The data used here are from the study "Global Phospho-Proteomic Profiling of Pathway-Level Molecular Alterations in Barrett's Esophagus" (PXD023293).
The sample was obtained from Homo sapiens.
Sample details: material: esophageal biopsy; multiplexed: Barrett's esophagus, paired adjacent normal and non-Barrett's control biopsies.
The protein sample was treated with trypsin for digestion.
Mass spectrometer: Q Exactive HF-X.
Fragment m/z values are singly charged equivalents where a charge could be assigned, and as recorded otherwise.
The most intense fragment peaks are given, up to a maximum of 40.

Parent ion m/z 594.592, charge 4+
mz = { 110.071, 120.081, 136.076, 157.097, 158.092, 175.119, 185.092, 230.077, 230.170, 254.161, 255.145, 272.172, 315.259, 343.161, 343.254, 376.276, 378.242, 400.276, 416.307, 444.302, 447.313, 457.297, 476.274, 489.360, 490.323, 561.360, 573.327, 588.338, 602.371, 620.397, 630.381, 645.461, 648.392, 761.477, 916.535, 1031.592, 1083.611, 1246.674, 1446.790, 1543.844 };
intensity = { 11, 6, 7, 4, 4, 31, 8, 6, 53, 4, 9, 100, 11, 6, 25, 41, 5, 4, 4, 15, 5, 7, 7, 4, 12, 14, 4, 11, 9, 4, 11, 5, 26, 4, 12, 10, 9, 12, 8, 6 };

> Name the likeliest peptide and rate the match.
(+229.16)-IFASIAPSIYGHEDIK(+229.16)R (prob. 99%)

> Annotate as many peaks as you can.
y1 +R	175.119
y3 +IK(+229.16)	645.461
y7	1083.611
y8 +Y	1246.674
y10 +SI	1446.790
y11 +P	1543.844
b1 +(+229.16)-I	343.254
b2 +F	490.323
b3 +A	561.360
b4 +S	648.392
b5 +I	761.477
y1-17	158.092
b4-18	630.381
a1	315.259
a4	620.397
imm(H)	110.071
imm(F)	120.081
imm(Y)	136.076
intact tag	230.170

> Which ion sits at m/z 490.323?
m/z 490.323: b2, the first 2 residues (IF), charge 1+.

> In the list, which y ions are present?
y1, y3, y7, y8, y10 and y11.

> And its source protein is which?
DNA replication licensing factor MCM2 (MCM2, P49736), residues 477 to 493.

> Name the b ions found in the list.
b1, b2, b3, b4 and b5.